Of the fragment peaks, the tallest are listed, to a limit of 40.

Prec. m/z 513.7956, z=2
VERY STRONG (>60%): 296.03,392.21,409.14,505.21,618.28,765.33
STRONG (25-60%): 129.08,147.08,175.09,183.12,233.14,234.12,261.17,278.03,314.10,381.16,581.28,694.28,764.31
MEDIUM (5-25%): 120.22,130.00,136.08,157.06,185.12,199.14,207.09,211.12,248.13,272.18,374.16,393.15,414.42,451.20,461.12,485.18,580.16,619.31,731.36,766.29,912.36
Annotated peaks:
147.08  y1+ +K
248.13  y2+ +T
392.21  y4+ +GS
505.21  y5+ +I
618.28  y6+ +L
731.36  y7+ +L
199.14  b2+ +(-17.03)-QS
296.03  b3+ +P
409.14  b4+ +L
129.08  y1-H2O+
374.16  y4-H2O+
278.03  b3-H2O+
381.16  a4+
393.15  y4+ 13C
619.31  y6+ 13C
Likeliest peptide: (-17.03)-QSPLLIGSTK
Conf.: 99%
PTMs: ammonia loss on the N-terminus
Chemical formula: C46H79N11O15
Error: +0.9 ppm
Explained intensity: 51%
Protein: Fatty acid synthase (Fasn, P12785)
Protein's organism: Rattus norvegicus
Neutral mass: 1025.577 Da

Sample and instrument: The biological material was derived from Rattus norvegicus. Experimental condition: strain: Sprague Dawley; material: ventral tegmental area tissue; extract: RIPA lysate, SDS-PAGE in-gel trypsin digest. Run on Orbitrap Fusion Lumos. Low-resolution MS/MS; allow 0.5 m/z on fragment masses.